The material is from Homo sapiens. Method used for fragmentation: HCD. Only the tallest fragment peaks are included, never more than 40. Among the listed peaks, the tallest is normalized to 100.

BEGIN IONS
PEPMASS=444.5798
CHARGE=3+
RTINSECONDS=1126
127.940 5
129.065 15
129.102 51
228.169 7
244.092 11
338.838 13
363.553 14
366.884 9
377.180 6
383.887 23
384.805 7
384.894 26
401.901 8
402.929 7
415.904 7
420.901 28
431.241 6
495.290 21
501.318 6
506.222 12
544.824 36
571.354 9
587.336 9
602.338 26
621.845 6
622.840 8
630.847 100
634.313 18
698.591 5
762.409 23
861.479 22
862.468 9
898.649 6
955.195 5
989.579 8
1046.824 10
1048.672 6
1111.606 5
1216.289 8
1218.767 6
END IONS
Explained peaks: [(129.065, "b2"), (228.169, "internal VK"), (244.092, "b3"), (363.553, "y9^3"), (377.180, "y3"), (420.901, "y11^3"), (431.241, "y7^2"), (495.290, "y8^2"), (506.222, "y4"), (544.824, "y9^2"), (602.338, "y10^2"), (621.845, "y11-H2O^2"), (630.847, "y11^2"), (634.313, "y5"), (762.409, "y6"), (861.479, "y7"), (989.579, "y8")]
Hits:
#1 AGDVKVKKERDS: very high, 99%
Chemical formula: C55H98N18O20
Error: -2.2 ppm
From protein: Interferon regulatory factor 2-binding protein 2 (IRF2BP2, Q7Z5L9)
Stretches of unproven order: R10-S12